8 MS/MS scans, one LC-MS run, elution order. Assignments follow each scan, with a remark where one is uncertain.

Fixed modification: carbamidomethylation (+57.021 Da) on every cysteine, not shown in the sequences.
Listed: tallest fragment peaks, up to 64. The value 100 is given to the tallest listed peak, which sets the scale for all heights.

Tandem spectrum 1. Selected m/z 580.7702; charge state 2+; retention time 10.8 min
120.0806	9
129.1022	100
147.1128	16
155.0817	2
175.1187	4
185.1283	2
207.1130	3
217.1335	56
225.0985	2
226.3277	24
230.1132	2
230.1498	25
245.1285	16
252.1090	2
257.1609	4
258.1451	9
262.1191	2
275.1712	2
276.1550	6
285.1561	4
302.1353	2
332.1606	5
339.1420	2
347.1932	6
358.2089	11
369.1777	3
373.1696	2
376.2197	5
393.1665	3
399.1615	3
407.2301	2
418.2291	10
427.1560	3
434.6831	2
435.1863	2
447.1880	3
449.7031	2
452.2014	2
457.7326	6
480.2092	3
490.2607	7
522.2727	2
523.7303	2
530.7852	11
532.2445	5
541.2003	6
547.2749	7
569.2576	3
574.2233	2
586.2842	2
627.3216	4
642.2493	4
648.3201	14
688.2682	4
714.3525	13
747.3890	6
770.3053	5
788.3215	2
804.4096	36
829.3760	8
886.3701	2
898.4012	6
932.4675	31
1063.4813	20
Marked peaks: none
Shortlist: no peptide assigned
A peptide near this m/z would explain some peaks: TKQGVTEAAEK, 2+, precursor 581.31. Ions: y1+ 147.1128, b2+ 230.1498, y2+ 276.1550, y3+ 347.1932, b3+ 358.2089, y4+ 418.2291, y5+ 547.2749, y6+ 648.3201, y7+ 747.3890, y8+ 804.4096, y9+ 932.4675

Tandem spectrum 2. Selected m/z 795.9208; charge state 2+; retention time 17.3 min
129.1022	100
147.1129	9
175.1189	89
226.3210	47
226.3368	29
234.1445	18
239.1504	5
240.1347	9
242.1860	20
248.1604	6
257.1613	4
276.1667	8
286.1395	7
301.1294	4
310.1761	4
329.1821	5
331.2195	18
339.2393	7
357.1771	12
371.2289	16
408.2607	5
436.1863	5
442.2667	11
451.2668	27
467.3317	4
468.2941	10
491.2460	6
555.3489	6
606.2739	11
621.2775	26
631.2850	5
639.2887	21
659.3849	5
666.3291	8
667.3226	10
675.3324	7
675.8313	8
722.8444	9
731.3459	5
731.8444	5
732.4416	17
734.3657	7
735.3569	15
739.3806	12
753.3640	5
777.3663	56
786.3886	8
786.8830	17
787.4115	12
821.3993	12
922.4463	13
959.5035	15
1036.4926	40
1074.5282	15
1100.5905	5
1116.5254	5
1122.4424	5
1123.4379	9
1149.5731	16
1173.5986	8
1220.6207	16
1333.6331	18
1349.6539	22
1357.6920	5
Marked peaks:
129.1022,y1-H2O+
147.1129,y1+
234.1445,y2+
242.1860,b2+
329.1821,KEA internal
371.2289,b3+
442.2667,b4+
491.2460,y4+
555.3489,b5+
606.2739,y5+
666.3291,y12-H2O++
675.3324,y12++
675.8313,y12++ iso1
734.3657,y6+
739.3806,y13++
787.4115,p-NH3++
821.3993,y7+
922.4463,y8+
1036.4926,y9+
1100.5905,b10+
1149.5731,y10+
1220.6207,y11+
1349.6539,y12+
1357.6920,b12+
Shortlist:
1. LKEAINTSKDQESK	very high
Theoretical neutral mass: 1589.8261 Da; Share of listed intensity explained: 40%; Bonds covered: 12 of 13; Protein: Synaptosomal-associated protein 29 (Snap29, Q9Z2P6)
Probably co-isolated: KQCVDHYNEIKR, 2+, precursor 795.39. Ions: y1+ 175.1189, b2+ 257.1613, b5+ 631.2850, y5+ 659.3849, y7+ 959.5035, y8+ 1074.5282, y9+ 1173.5986, y10+ 1333.6331

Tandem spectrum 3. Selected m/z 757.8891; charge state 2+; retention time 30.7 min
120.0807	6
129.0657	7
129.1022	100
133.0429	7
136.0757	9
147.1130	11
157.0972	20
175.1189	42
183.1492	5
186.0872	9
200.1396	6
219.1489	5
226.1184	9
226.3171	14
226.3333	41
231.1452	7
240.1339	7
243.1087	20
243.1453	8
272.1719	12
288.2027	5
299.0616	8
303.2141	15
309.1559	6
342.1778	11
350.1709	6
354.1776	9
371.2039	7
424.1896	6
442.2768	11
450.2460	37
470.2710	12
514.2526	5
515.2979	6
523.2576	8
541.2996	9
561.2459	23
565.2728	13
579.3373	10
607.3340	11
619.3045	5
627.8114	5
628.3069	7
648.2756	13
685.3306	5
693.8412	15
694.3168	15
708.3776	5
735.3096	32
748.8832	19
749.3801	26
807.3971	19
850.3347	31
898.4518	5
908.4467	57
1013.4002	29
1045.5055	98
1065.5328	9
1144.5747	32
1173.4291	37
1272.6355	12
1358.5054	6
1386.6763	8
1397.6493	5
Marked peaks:
120.0807,immonium F
175.1189,y1+
226.1184,b2-NH3+
243.1087,NQ internal
243.1453,b2+
342.1778,NQV internal
354.1776,b3-NH3+
371.2039,b3+
442.2768,a4+
450.2460,y3+
470.2710,b4+
514.2526,y8-H2O++
523.2576,y8++
565.2728,y4+
579.3373,a5+
607.3340,b5+
627.8114,y10-H2O++
628.3069,y10-NH3++
685.3306,y11-NH3++
693.8412,y11++
694.3168,y5+
708.3776,b6+
748.8832,p-H2O++
749.3801,p-NH3++
807.3971,y6+
908.4467,y7+
1045.5055,y8+
1065.5328,b9+
1144.5747,y9+
1272.6355,y10+
1386.6763,y11+
Shortlist:
1. KNQVHTLEDFQR	very high
Theoretical neutral mass: 1513.7637 Da; Share of listed intensity explained: 52%; Bonds covered: 10 of 11; Protein: 3-hydroxyacyl-CoA dehydrogenase type-2 (Hsd17b10, O70351)

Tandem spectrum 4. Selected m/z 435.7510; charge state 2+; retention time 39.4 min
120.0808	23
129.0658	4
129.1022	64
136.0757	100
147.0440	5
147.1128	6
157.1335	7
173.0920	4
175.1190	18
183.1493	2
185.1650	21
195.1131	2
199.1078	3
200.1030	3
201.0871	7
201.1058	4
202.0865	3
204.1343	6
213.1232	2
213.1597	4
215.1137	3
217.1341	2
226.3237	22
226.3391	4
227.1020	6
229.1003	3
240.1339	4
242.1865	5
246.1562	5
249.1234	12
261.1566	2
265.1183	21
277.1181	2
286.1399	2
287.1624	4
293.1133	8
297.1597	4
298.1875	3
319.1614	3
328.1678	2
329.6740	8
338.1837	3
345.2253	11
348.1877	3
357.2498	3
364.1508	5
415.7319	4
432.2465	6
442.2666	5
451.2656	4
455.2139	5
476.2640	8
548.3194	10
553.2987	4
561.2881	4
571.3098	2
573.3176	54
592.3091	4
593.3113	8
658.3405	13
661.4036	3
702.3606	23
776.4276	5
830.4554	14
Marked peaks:
129.0658,b2+
175.1190,y1+
200.1030,b3+
246.1562,y2+
Shortlist:
1. AGAPRATAR	very low
Probably co-isolated: YEALKEPMVAR, 3+, precursor 436.23. Ions: b2+ 293.1133, y3+ 345.2253, b3+ 364.1508, y4+ 476.2640, y5+ 573.3176, y6+ 702.3606, y7+ 830.4554

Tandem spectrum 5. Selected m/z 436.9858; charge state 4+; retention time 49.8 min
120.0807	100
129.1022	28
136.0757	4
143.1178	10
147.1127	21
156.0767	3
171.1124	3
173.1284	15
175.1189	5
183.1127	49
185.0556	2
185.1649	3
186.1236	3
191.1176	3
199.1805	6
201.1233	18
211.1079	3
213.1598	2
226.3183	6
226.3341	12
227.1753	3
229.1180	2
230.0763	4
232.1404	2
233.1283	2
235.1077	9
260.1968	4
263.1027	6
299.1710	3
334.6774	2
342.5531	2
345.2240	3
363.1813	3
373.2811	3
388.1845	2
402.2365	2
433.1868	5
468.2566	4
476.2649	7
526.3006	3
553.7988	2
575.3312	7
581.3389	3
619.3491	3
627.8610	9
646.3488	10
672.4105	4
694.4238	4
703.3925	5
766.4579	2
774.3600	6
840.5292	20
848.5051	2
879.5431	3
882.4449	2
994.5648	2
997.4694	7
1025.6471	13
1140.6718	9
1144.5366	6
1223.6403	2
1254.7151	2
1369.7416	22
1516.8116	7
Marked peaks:
120.0807,immonium F
129.1022,y1-H2O+
147.1127,y1+
186.1236,GK internal
199.1805,IL-CO internal
201.1233,a2+
211.1079,b2-H2O+
227.1753,IL internal
229.1180,b2+
230.0763,DN internal
235.1077,FD-CO internal
260.1968,y2+
263.1027,FD internal
342.5531,y9+++
373.2811,y3+
468.2566,PRVD internal
581.3389,PRVDI internal
619.3491,y11-NH3++
627.8610,y11++
694.4238,PRVDIL internal
840.5292,y7+
1025.6471,y9+
1140.6718,y10+
1254.7151,y11+
1369.7416,y12+
1516.8116,y13+
Shortlist:
1. EVFDNDGKPRVDILK	very high
Theoretical neutral mass: 1743.9155 Da; Share of listed intensity explained: 60%; Bonds covered: 9 of 14; Protein: Protein phosphatase 3 catalytic subunit alpha (Ppp3ca, P63329)

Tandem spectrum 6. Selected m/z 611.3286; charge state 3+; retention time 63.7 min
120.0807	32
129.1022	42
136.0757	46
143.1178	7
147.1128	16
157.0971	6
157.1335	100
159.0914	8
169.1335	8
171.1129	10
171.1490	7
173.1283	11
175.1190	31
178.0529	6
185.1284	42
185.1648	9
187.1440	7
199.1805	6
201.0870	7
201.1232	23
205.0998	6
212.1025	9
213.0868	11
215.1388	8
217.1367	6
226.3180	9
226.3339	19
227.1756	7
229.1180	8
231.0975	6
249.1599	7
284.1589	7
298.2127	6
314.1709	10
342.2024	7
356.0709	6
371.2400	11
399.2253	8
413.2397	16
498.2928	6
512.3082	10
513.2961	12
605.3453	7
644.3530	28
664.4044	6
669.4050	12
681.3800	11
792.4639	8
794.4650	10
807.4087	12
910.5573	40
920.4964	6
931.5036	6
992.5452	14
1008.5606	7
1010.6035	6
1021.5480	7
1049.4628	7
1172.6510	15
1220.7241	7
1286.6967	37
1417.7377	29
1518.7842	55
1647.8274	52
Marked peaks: none
Shortlist: no confident match

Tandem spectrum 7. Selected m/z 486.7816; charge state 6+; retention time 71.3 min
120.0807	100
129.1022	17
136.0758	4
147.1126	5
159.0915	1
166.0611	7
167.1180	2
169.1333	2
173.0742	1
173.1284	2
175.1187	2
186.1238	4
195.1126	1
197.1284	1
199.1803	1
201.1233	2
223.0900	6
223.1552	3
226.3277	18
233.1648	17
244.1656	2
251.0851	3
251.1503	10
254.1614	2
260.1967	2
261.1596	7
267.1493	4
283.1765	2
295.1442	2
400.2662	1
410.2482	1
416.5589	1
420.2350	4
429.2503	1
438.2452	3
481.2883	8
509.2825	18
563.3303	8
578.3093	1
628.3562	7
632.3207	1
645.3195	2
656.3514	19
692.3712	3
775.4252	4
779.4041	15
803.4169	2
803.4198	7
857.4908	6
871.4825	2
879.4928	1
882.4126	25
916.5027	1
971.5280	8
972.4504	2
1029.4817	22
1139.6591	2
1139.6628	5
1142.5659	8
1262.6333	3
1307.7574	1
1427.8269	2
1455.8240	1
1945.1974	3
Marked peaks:
120.0807,immonium F
129.1022,y1-H2O+
147.1126,y1+
223.1552,a2+
251.1503,b2+
260.1967,y2+
283.1765,PGK internal
429.2503,y7++
857.4908,y7+
1139.6591,y10+
Shortlist:
1. IHPVDKLTIQGLKDFAPGKPLNCIIK	low

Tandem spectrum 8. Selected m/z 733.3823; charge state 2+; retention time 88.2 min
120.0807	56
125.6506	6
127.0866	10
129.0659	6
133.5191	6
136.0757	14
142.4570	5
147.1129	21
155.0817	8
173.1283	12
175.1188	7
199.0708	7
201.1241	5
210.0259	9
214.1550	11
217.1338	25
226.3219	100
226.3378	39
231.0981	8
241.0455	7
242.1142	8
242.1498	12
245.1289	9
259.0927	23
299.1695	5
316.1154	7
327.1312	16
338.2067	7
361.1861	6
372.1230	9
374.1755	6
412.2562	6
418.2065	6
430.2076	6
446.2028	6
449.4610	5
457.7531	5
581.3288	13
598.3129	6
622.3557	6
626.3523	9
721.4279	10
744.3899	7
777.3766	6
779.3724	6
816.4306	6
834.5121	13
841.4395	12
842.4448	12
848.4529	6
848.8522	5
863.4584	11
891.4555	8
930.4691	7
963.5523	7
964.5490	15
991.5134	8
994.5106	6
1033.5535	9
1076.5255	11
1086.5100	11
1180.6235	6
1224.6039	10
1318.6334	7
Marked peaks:
136.0757,immonium Y
147.1129,y1+
231.0981,a2+
259.0927,b2+
372.1230,b3-H2O+
622.3557,y5+
721.4279,y6+
834.5121,y7+
963.5523,y8+
Shortlist:
1. EEMLEIVQAIYK	high
Theoretical neutral mass: 1464.7534 Da; Share of listed intensity explained: 15%; Bonds covered: 6 of 11; Protein: Neuron-specific calcium-binding protein hippocalcin (Hpca, P84076)

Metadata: Organism of origin: Rattus norvegicus. Conditions of this sample: strain: Brown Norway; material: visual cortex; treatment: orchiectomy. Proteins were digested with trypsin. Recorded on Orbitrap Exploris 480.